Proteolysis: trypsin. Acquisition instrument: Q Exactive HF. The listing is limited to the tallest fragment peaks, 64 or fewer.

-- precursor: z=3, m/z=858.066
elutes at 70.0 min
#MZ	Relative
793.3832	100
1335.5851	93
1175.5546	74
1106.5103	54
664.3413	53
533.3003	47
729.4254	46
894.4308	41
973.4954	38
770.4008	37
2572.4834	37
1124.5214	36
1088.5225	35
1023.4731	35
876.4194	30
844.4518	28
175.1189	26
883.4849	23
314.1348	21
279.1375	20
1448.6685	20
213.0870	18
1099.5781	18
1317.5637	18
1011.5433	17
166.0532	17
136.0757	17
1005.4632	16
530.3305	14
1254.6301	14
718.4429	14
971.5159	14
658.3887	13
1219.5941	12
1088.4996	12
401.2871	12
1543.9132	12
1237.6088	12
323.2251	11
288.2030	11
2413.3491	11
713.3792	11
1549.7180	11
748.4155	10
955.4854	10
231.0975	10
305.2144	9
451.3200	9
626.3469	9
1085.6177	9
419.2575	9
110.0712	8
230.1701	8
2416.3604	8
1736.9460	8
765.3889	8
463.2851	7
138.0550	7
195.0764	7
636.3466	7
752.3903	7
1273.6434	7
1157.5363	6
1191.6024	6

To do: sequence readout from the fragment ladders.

Precursor at m/z 858.066 and 3+, hence neutral mass 2571.176 Da.

The y-ion series, read from the C-terminus, with a start of 19.018 (water plus a proton):
y1 175.1189: +156.1011 = R
y2 288.2030: +113.0841 = L/I
y3 401.2871: +113.0841 = L/I
y4 530.3305: +129.0434 = E
y5 658.3887: +128.0582 = Q
y6 729.4254: +71.0367 = A
y7 844.4518: +115.0264 = D
y8 973.4954: +129.0436 = E
y9 1088.5225: +115.0271 = D
y10 1175.5546: +87.0321 = S
y11 1335.5851: +160.0305 = C(+57.02)
y12 1448.6685: +113.0834 = L/I
y13 1549.7180: +101.0495 = T
Interval from the last y ion to the full peptide (MH+): 1022.47 = an unassigned stretch

b series, reading in from the N-terminus, initial value a proton (1.007):
b1 419.2575: +418.2502 = N with the terminal +304.21
b2 533.3003: +114.0428 = N
b3 664.3413: +131.0410 = M
b4 793.3832: +129.0419 = E
b5 894.4308: +101.0476 = T
b6 1023.4731: +129.0423 = E
b7 1124.5214: +101.0483 = T
b8 1237.6088: +113.0874 = L/I

Peptide match (tmtpro)-NNMETETLC(cam)SDEDAQELLR; calc. mass 2571.175 Da. These steps cannot tell L from I.

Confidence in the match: 99%
Interpreted peaks: {"b4": 793.38, "y11": 1335.59, "y10": 1175.55, "b7-H2O": 1106.51, "b3": 664.34, "b2": 533.30, "y6": 729.43, "b5": 894.43, "y8": 973.50, "b7": 1124.52, "y9": 1088.52, "b6": 1023.47, "b5-H2O": 876.42, "y7": 844.45, "y1": 175.12, "y12": 1448.67, "internal ET-H2O": 213.09, "y11-H2O": 1317.56, "b6-H2O": 1005.46, "y4": 530.33, "y5": 658.39, "b8-H2O": 1219.59, "y3": 401.29, "b8": 1237.61, "y2": 288.20, "y13": 1549.72, "y8-H2O": 955.49, "internal ET": 231.10, "intact tag": 305.21, "b1": 419.26, "a4": 765.39, "a3": 636.35, "y10-H2O": 1157.54}